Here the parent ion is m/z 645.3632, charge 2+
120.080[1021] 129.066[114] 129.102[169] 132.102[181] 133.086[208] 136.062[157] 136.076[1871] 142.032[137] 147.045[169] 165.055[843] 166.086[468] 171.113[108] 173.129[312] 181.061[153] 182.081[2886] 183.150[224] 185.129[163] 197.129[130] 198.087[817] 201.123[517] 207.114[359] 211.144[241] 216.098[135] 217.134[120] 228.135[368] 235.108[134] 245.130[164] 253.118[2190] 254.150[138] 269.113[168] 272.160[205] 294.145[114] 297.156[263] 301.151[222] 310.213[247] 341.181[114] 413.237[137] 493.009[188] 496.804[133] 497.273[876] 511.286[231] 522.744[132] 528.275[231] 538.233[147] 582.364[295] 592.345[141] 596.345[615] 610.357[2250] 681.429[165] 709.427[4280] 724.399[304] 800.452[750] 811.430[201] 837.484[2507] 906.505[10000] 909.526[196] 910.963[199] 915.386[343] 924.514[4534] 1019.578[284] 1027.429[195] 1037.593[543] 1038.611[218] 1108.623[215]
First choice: LPVGSGVVQSLAY (99%)
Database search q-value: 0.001 | Protein match: WD repeat domain-containing protein 83 (WDR83, Q9BRX9) | Position in protein: 273-285 | Organism: Homo sapiens | Precursor neutral mass: 1288.712 Da | Stretches of unproven order: L1-P2, G4-G6
Ions assigned: 136.076 is immonium Y; 173.129 is internal SL-CO; 182.081 is y1; 183.150 is a2; 185.129 is internal LA; 197.129 is internal PV; 198.087 is internal QS-H2O; 201.123 is internal SL; 211.144 is b2; 216.098 is internal QS; 228.135 is internal VQ; 235.108 is y2-H2O; 253.118 is y2; 254.150 is internal PVG; 272.160 is internal SLA; 301.151 is internal VGSG; 310.213 is b3; 341.181 is internal PVGS; 497.273 is internal PVGSGV; 511.286 is b6; 582.364 is a7; 592.345 is b7-H2O; 610.357 is b7; 681.429 is a8; 709.427 is b8; 837.484 is b9; 906.505 is b10-H2O; 924.514 is b10; 1037.593 is b11

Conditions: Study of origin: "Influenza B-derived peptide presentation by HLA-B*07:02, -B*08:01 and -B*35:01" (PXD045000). The sample was sourced from Homo sapiens. The sample: strain: C1R.B*35:01; material: B-lymphoblastoid cells; genotype: transfected with HLA-B*35:01; treatment: uninfected; extract: HLA class I peptides immunopurified with W6/32 antibody; fraction: pool 3. No protease was added before measurement. Source instrument: Q Exactive.